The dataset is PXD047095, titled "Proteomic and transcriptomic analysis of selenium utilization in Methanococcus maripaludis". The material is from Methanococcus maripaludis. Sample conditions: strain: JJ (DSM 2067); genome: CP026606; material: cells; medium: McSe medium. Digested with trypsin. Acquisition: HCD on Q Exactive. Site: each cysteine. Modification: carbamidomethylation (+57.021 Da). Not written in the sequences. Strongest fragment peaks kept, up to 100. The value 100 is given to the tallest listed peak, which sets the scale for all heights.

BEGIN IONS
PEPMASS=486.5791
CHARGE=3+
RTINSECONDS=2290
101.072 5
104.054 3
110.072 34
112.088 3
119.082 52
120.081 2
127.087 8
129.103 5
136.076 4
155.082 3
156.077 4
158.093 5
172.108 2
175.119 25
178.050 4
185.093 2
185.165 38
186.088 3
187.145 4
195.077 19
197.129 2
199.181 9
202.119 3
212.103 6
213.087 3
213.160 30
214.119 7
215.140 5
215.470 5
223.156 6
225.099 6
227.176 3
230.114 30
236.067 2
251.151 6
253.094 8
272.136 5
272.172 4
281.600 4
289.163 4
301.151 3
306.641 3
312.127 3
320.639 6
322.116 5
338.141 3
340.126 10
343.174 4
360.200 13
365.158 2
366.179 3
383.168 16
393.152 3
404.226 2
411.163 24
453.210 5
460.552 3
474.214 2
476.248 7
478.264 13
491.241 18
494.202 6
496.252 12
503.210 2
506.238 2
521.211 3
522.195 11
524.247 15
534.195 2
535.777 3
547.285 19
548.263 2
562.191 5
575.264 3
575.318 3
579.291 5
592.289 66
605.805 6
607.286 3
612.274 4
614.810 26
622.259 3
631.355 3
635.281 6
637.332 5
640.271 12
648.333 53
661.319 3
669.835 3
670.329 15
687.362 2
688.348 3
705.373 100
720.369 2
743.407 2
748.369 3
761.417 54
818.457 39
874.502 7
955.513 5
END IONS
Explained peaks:
  175.119 y1
  289.163 y2
  360.200 y3
  491.241 y4
  592.289 y5
  705.373 y6
  818.457 y7
  955.513 y8
  478.264 y8++
  535.777 y9++
  579.291 y10++
  614.810 y11++
  230.114 b2
  301.151 b3
  503.210 b5
  640.271 b6
  320.639 b6++
  158.093 y1-NH3
  272.136 y2-NH3
  343.174 y3-NH3
  474.214 y4-NH3
  575.264 y5-NH3
  687.362 y6-H2O
  688.348 y6-NH3
  605.805 y11-H2O++
  669.835 y12-H2O++
  670.329 y12-NH3++
  212.103 b2-H2O
  213.087 b2-NH3
  622.259 b6-H2O
  312.127 b6-NH3++
  202.119 a2
  612.274 a6
  186.088 int AN
  187.145 int IT-CO
  197.129 int IT-H2O
  199.181 int II-CO
  215.140 int IT
  223.156 int HI-CO
  225.099 int DH-CO
  227.176 int II
  251.151 int HI
  253.094 int DH
  322.116 int SDH-H2O
  340.126 int SDH
  366.179 int DHI
  411.163 int ASDH
  453.210 int SDHI
  101.072 immonium Q
  104.054 immonium M
  110.072 immonium H
  112.088 immonium R-NH3
Likeliest peptide: TQASDHIITMANR (almost certain)
PTMs: none
Mass error: +4.3 ppm
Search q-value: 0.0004
From protein: 23S rRNA (Cytosine1962-C5)-methyltransferase (rlmI_2, A0A2L1CCG3)
Likely co-fragmented peptide: VLITAATER, charge 2, m/z 487.29; its peaks: b2 213.160, y4 476.248, y5 547.285, y6 648.333, y7 761.417, y8 874.502